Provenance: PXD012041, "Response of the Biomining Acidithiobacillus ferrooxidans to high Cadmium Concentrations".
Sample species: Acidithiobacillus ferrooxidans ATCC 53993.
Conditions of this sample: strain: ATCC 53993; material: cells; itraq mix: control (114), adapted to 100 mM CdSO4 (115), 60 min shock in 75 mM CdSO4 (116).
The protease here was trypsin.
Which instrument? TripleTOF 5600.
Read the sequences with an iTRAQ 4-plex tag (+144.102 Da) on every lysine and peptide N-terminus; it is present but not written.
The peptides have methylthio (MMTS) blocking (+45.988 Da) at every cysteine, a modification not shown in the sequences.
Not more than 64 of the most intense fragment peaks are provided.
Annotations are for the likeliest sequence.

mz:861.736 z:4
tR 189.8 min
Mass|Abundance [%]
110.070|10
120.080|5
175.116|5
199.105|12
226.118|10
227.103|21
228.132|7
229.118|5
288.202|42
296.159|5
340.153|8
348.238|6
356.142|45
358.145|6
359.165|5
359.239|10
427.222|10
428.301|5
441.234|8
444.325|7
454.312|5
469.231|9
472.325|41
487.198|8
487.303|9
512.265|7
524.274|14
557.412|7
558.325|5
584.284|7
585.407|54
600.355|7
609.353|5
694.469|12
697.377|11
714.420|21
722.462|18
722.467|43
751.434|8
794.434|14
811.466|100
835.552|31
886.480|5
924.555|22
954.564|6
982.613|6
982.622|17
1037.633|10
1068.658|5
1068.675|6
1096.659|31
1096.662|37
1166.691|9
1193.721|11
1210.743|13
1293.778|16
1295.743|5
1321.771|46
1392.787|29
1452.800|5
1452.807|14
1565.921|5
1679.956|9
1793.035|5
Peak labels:
mz,ion
175.116,y1
288.202,y2
714.420,y6
811.466,y7
924.555,y8
1037.633,y9
1166.691,y10
1295.743,y11
1392.787,y12
359.239,b2
472.325,b3
585.407,b4
722.467,b5
835.552,b6
982.622,b7
1096.662,b8
1193.721,b9
1321.771,b10
1452.807,b11
1565.921,b12
1679.956,b13
1793.035,b14
697.377,y6-NH3
794.434,y7-NH3
454.312,b3-H2O
444.325,a3
557.412,a4
694.469,a5
1068.675,a8
1293.778,a10
226.118,int PQ
227.103,int PE
229.118,int LD
296.159,int PPT
356.142,int PEE
358.145,int MPE
427.222,int PTLD
469.231,int PEEI
512.265,int HIFN
524.274,int PPTLD
584.284,int PQMLN
110.070,immonium H
120.080,immonium F
Suggested sequence: LTLLHIFNPQMLNLQMPEEILPPTLDLR
Certainty: very high
Mods: only the fixed ones
Neutral mass: 3442.915 Da
Residues whose order the peaks leave open: L1-T2, Q15-M16, P23-D26